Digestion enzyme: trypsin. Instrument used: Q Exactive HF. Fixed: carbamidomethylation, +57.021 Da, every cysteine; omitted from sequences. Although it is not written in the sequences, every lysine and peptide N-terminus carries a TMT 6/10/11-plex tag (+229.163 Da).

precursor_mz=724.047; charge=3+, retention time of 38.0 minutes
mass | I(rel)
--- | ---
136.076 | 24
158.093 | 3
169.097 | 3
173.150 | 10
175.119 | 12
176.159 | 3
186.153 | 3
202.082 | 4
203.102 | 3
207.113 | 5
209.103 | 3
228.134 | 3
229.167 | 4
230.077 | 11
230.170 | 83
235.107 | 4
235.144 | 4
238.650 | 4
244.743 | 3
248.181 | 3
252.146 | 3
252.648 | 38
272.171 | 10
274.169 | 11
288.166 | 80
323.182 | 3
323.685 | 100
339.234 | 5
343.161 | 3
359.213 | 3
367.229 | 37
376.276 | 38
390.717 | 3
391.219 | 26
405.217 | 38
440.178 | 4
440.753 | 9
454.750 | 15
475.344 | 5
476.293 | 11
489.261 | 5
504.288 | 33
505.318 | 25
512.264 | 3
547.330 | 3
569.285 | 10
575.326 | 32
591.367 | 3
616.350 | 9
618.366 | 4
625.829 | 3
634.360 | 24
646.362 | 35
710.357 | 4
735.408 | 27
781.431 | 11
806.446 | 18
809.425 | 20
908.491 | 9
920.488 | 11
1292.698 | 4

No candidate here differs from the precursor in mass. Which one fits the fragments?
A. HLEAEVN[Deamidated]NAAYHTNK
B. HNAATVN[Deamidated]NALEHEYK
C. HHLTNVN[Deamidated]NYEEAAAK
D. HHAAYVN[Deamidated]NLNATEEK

HHAAYVN[Deamidated]NLNATEEK, choice D. The b and y ions that match come to 9 for A, 2 for B, 4 for C and 20 for D.

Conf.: 95%
Other candidates: HHAAYVNN[Deamidated]LNATEEK - 5%
Explained peaks (top candidate):
376.276	y1
505.318	y2
634.360	y3
735.408	y4
806.446	y5
920.488	y6
367.229	b1
504.288	b2
252.648	b2(2+)
575.326	b3
288.166	b3(2+)
646.362	b4
323.685	b4(2+)
809.425	b5
405.217	b5(2+)
908.491	b6
454.750	b6(2+)
512.264	b7(2+)
569.285	b8(2+)
625.829	b9(2+)
616.350	y3-H2O
339.234	a1
476.293	a2
547.330	a3
618.366	a4
781.431	a5
202.082	int(N[Deamidated]N-CO)
207.113	int(AY-CO)
209.103	int(HA)
228.134	int(NL)
230.077	int(N[Deamidated]N)
235.107	int(AY)
343.161	int(N[Deamidated]NL)
136.076	immonium Y
230.170	tag ion